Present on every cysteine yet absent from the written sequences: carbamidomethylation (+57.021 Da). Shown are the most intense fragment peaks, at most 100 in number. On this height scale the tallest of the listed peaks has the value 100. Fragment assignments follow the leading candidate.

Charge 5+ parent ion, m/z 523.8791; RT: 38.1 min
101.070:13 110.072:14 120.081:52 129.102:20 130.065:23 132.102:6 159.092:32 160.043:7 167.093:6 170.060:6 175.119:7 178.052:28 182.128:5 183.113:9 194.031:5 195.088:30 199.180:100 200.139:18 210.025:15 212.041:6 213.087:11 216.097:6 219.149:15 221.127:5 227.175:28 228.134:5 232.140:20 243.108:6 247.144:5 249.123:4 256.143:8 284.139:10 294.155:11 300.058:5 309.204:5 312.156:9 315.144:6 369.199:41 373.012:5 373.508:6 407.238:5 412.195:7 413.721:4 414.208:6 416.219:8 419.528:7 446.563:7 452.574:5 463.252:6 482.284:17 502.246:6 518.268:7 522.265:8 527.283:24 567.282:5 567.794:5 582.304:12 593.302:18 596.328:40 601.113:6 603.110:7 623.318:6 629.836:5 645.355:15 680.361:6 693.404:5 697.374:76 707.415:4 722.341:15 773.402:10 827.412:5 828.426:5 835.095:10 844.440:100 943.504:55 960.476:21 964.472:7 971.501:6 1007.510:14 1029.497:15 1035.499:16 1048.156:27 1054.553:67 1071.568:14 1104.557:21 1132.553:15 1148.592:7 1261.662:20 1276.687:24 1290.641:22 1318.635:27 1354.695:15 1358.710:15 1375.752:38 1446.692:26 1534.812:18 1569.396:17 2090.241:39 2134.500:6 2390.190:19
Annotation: y1 175.119; y2 232.140; y3 369.199; y4 482.284; y5 596.328; y6 697.374; y7 844.440; y8 943.504; y9 1071.568; y11 1354.695; b2 227.175; b12 1261.662; b13 1358.710; y7-17 827.412; y7-18(2+) 413.721; y7-17(2+) 414.208; y8-18(2+) 463.252; y9-17 1054.553; y9-18(2+) 527.283; b15-17(2+) 828.426; a2 199.180; int. HG-28 167.093; int. HG 195.088; int. KA 200.139; int. TN 216.097; int. VF-28 219.149; int. FT-28 221.127; int. QV 228.134; int. GGQ 243.108; int. VF 247.144; int. FT 249.123; int. PW-28 256.143; int. PW 284.139; int. WQ 315.144; int. PWQ 412.195; Imm-Q 101.070; Imm-H 110.072; Imm-F 120.081; Imm-W 159.092
Assignment: IIGGQKAKM[Oxidation]GNFPWQVFTNIHGR 0.99
Modified residues: oxidation on M9 | Molecular formula: C119H183N35O30S | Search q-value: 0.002

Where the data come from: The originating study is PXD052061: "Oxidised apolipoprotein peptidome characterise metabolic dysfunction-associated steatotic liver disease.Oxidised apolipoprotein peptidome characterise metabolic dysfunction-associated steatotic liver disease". The sample under study is from Homo sapiens. Recorded for this sample: material: serum. The peptides under study were measured in the absence of a protease digestion step. Measured on Q Exactive.